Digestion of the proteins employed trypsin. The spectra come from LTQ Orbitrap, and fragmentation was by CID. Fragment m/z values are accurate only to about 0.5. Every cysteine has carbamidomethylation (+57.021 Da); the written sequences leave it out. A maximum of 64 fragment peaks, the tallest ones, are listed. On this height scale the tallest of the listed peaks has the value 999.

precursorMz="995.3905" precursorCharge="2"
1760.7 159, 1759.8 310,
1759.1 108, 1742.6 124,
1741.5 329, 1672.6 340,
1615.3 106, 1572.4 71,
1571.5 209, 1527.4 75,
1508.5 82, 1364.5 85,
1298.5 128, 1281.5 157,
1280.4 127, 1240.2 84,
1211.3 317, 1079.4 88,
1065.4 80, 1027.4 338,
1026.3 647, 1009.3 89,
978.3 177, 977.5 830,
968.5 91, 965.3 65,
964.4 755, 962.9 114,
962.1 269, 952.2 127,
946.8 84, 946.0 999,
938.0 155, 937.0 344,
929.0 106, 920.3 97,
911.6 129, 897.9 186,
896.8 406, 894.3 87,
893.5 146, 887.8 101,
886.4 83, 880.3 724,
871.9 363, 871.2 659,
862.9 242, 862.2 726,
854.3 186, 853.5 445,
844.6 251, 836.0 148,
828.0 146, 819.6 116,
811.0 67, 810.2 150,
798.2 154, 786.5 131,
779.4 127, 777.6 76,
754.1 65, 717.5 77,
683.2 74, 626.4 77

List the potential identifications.
TGSEHNGPMDGQSGSETSPD [almost certain]

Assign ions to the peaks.
b6 at 626.4; b7 at 683.2; y8 at 779.4; b16++ at 786.5; b18++ at 880.3; b9-H2O at 893.5; b9 at 911.6; b19++ at 929.0; y10 at 964.4; y10 isotope at 965.3; b10-NH3 at 1009.3; b10 at 1026.3; b10 isotope at 1027.4; b11-H2O at 1065.4; y11 at 1079.4; b12 at 1211.3; b13-H2O at 1280.4; b13-NH3 at 1281.5; b13 at 1298.5; y14 at 1364.5; b16 at 1571.5; b16 isotope at 1572.4; b17 at 1672.6; b18-H2O at 1741.5; b18 at 1759.8; b18 isotope at 1760.7

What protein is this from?
Heat shock 70 kDa protein 4L (Hspa4l, P48722), residues 802 to 821.

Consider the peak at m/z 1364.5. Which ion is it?
You are looking at y14 at m/z 1364.5, which corresponds to the last 14 residues (GPMDGQSGSETSPD), charge 1+.